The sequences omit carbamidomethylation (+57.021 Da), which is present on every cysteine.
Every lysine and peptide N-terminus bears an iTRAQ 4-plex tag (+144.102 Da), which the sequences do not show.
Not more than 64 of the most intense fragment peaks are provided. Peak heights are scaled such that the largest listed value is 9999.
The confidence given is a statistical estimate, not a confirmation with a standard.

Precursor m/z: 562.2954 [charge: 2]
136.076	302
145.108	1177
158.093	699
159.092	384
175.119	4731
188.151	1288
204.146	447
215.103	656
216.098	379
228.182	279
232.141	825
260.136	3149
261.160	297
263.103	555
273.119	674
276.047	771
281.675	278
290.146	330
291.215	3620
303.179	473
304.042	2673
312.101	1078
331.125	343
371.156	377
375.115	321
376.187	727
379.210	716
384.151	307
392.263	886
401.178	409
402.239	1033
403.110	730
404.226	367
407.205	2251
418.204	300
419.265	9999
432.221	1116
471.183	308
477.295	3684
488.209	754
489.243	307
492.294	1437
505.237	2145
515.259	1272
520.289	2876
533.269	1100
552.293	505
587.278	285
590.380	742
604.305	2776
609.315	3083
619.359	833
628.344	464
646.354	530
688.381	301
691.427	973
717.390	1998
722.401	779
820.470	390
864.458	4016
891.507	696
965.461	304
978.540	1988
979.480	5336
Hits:
  DFLVSQDR, 99%
Modifications: only the fixed ones; Elemental formula: C46[13C]3H78N13[15N]O16; Theoretical neutral mass: 1122.5791 Da; Share of listed intensity explained: 39%; Protein: LRP chaperone MESD (Mesd, Q9ERE7); Residues: 163-170; Measured neutral mass: 1122.576 Da; Order not fixed by the main ion series: none
Assignments: {"intact tag": 145.108, "y1-17": 158.093, "y1": 175.119, "a1": 232.141, "b1": 260.136, "y2-17": 273.119, "y2": 290.146, "SQD internal": 331.125, "a2": 379.210, "y3-17": 401.178, "b2": 407.205, "y3": 418.204, "y4-17": 488.209, "a3": 492.294, "y4": 505.237, "b3": 520.289, "y5-17": 587.278, "y5": 604.305, "b4": 619.359, "b5-18": 688.381, "y6": 717.390, "y7": 864.458}

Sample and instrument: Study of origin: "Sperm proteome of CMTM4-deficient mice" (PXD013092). The biological material was derived from Mus musculus. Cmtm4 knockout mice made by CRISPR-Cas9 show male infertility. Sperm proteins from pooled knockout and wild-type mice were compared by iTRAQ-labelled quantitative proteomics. Recorded for this sample: material: sperm; itraq mix: Cmtm4 knockout and wild type. Digest: trypsin. Which instrument? Q Exactive.